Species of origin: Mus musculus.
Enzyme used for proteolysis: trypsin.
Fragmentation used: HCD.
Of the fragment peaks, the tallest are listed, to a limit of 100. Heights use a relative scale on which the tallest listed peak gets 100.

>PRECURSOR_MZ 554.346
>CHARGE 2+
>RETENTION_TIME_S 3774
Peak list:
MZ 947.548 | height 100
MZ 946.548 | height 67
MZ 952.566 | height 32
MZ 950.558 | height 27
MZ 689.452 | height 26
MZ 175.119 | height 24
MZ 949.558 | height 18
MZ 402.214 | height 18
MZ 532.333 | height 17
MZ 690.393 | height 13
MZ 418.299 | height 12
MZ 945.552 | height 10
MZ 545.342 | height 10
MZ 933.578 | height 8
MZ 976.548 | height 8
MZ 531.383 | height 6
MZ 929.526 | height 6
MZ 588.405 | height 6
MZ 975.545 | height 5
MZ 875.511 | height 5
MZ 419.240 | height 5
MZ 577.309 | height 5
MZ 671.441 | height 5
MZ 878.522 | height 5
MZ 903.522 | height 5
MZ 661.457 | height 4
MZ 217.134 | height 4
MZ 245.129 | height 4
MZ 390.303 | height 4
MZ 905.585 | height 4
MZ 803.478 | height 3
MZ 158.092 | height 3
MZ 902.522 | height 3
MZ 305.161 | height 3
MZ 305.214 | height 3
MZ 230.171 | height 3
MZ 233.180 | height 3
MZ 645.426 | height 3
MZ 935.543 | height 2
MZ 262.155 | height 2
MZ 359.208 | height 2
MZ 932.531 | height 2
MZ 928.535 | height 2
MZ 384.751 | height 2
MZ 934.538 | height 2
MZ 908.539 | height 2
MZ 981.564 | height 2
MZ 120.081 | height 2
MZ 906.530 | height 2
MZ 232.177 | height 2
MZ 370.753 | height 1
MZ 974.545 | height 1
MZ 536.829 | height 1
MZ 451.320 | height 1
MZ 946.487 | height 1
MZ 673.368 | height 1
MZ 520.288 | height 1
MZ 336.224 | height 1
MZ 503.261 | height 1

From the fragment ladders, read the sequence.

For precursor m/z 554.346 and charge 2+: neutral mass 1106.677 Da.

The y ions, taken from the C-terminus, build up from water plus a proton (19.018):
y1 175.119: +156.101 = R
y3 419.240: +244.121 = a gap that may be F + P, or L/I + M (this step gives no order)
y4 520.288: +101.048 = T
y5 577.309: +57.021 = G
y6 690.393: +113.084 = L/I
From the last y ion up to MH+: 417.29 = L/I with the terminal +304.21

Reading from the N-terminal end, the b series starts at a proton (1.007):
b1 418.299: +417.292 = L/I with the terminal +304.21
b2 531.383: +113.084 = L/I
b3 588.405: +57.022 = G
b4 689.452: +101.047 = T
b6 933.578: +244.126 = a gap that may be F + P, or L/I + M (this step gives no order)
The gap from the last b ion to the whole peptide (MH+, less water) is 156.10, which corresponds to R

The steps fix (+304.21)-LLGT[244.126 Da]R, where a mass stands for residues that they leave open. Mass does not tell L from I, so L stands for either.

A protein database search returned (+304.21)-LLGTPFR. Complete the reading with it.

- PF: calculated 244.121, observed 244.126
Total: 1106.677 Da calculated, 1106.677 Da from the precursor.

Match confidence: strong
Ion assignments:
y(1)+: 175.12
y(3)+: 419.24
y(4)+: 520.29
y(5)+: 577.31
y(6)+: 690.39
b(1)+: 418.30
b(2)+: 531.38
b(3)+: 588.41
b(4)+: 689.45
b(6)+: 933.58
y(1)-NH3+: 158.09
y(2)-NH3+: 305.16
y(3)-NH3+: 402.21
y(4)-NH3+: 503.26
y(6)-NH3+: 673.37
b(4)-H2O+: 671.44
a(1)+: 390.30
a(4)+: 661.46
a(6)+: 905.59
p-H2O++: 545.34
F immonium: 120.08
tag ion: 305.21